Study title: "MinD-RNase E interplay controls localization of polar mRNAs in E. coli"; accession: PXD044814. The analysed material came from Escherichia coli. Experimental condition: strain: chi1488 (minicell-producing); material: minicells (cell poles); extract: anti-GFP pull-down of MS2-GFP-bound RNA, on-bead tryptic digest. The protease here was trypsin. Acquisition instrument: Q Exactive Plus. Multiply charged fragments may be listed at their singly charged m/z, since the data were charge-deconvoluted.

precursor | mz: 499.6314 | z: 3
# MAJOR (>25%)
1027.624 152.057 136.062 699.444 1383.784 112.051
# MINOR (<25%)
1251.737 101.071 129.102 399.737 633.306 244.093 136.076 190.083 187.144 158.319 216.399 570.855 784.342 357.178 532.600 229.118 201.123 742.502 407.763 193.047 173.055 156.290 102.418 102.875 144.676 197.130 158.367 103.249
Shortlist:
* LDQLPADKKTVLR	high
Precursor mass error: +0.1 ppm
Bonds covered: 4 of 12
Species: Escherichia coli
Labelled peaks: 1027.62 y9, 1383.78 y12, 1251.74 y11-NH3, 101.07 Q immonium, 570.86 y10++, 357.18 b3, 229.12 b2, 201.12 a2